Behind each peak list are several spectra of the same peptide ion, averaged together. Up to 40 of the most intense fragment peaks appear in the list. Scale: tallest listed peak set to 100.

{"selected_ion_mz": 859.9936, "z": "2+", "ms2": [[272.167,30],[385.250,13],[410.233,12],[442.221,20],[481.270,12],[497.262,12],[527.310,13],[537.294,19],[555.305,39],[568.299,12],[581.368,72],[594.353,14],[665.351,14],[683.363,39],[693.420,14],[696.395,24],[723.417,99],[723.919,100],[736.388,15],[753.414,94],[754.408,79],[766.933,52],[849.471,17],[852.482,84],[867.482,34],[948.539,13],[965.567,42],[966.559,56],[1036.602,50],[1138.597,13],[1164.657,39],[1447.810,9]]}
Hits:
1) SVSPALQAIVGDPVIPR, 99%
PTMs: none
Bonds covered: 12 of 16
Residues whose order the peaks leave open: S1-V2, P4-A5, P13-V14, P16-R17
Fragment matches:
y_2	272.167
y_3	385.250
int(PALQ)	410.233
b_5	442.221
int(PALQA)	481.270
a_6	527.310
b_6-H2O	537.294
b_6	555.305
y_5	581.368
int(PALQAI)	594.353
b_7-H2O	665.351
b_7	683.363
y_6	696.395
y_14++	723.417
y_14++ isotope	723.919
b_8-H2O	736.388
y_7	753.414
y_7 isotope	754.408
y_15++	766.933
b_9-H2O	849.471
y_8	852.482
b_9	867.482
b_10-H2O	948.539
y_9	965.567
y_10	1036.602
b_12	1138.597
y_11	1164.657

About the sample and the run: Sample: Zea mays. Peptide fragmentation: CID.